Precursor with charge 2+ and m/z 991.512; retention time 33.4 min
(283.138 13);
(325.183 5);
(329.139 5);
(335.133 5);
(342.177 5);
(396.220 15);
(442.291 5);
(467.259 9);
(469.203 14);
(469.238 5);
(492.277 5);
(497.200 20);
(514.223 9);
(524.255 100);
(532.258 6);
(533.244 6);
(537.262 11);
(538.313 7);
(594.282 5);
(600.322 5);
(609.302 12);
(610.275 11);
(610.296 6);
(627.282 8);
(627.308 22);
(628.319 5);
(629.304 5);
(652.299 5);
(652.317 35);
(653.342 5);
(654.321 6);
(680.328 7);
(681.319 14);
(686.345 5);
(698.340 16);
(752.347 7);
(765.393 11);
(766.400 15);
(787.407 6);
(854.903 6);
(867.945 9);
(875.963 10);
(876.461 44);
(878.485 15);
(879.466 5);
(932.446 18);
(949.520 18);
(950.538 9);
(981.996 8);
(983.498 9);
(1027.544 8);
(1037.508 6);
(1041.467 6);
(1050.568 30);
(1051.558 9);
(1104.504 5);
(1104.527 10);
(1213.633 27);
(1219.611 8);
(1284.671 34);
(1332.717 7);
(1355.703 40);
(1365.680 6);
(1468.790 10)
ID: SGSPANLAAYTALLQPHDR
Match confidence: confident
Theoretical neutral mass: 1981.0017 Da
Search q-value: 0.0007
Organism: Mus musculus
Precursor neutral mass: 1981.009 Da
Cleavage: one end was not made by the enzyme
Identified fragments:
| m/z | ion |
|---|---|
| 524.255 | y4+ |
| 652.317 | y5+ |
| 765.393 | y6+ |
| 878.485 | y7+ |
| 949.520 | y8+ |
| 1050.568 | y9+ |
| 1213.633 | y10+ |
| 1284.671 | y11+ |
| 1355.703 | y12+ |
| 1468.790 | y13+ |
| 875.963 | y16++ |
| 329.139 | b4+ |
| 514.223 | b6+ |
| 627.308 | b7+ |
| 698.340 | b8+ |
| 932.446 | b10+ |
| 1104.527 | b12+ |
| 497.200 | b6-NH3+ |
| 609.302 | b7-H2O+ |
| 610.275 | b7-NH3+ |
| 680.328 | b8-H2O+ |
| 681.319 | b8-NH3+ |
| 752.347 | b9-NH3+ |
| 283.138 | internal-PAN |
| 396.220 | internal-PANL |
| 467.259 | internal-PANLA |

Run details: Source species: Mus musculus. Recorded for this sample: material: spleen macrophages; health: beta-thalassemia; genotype: Hbbth3/+ (heterozygous beta1/beta2 globin deletion). enzyme=trypsin. Instrument of acquisition: timsTOF Pro 2.